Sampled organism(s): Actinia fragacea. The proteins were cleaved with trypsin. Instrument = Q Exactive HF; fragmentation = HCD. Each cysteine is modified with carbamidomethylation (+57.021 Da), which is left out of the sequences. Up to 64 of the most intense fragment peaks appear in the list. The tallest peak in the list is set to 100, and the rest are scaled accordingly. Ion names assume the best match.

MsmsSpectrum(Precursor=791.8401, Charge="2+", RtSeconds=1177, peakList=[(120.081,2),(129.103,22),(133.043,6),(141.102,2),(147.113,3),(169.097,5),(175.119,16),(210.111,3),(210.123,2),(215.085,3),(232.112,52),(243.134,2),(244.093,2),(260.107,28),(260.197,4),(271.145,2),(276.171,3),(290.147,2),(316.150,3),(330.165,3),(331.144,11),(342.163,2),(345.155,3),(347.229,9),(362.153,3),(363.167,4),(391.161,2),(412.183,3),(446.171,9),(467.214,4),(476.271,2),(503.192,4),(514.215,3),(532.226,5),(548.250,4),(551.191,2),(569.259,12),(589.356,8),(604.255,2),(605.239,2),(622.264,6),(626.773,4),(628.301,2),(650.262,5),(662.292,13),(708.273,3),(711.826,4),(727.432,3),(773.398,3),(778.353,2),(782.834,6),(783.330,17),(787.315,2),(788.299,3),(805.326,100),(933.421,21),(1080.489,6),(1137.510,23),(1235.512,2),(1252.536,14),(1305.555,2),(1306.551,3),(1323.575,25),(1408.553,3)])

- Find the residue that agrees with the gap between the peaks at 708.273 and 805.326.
  The match is proline (P): gap 97.053, residue mass 97.053.

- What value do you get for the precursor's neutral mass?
  1581.666 Da, calculated as (m/z − 1.00728) × 2.

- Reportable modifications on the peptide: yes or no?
  Nope.

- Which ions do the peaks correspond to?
  175.119 -> y1 +R, 290.147 -> y2 +D, 708.273 -> y6, 805.326 -> y7 +P, 933.421 -> y8 +K, 467.214 -> y8^2, 1080.489 -> y9 +F, 1137.510 -> y10 +G, 569.259 -> y10^2, 1252.536 -> y11 +D, 626.773 -> y11^2, 1323.575 -> y12 +A, 662.292 -> y12^2, 711.826 -> y13^2 +V, 260.107 -> b2 +CV, 331.144 -> b3 +A, 446.171 -> b4 +D, 503.192 -> b5 +G, 650.262 -> b6 +F, 778.353 -> b7 +K, 1408.553 -> b13, 787.315 -> y7-18, 788.299 -> y7-17, 1235.512 -> y11-17, 1305.555 -> y12-18, 1306.551 -> y12-17, 133.043 -> a1, 232.112 -> a2, 622.264 -> a6, 782.834 -> precursor-18^2, 783.330 -> precursor-17^2, 244.093 -> int ADG, 276.171 -> int FK, 391.161 -> int ADGF, 120.081 -> Imm-F

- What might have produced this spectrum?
  1) CVADGFKPCGNSDR 0.99

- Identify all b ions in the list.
  b2, b3, b4, b5, b6, b7 and b13.

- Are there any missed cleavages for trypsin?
  There are none.

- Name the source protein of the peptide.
  Uncharacterized protein LOC116288606 (LOC116288606, A0A6P8H717, Actinia tenebrosa), residues 124 to 137.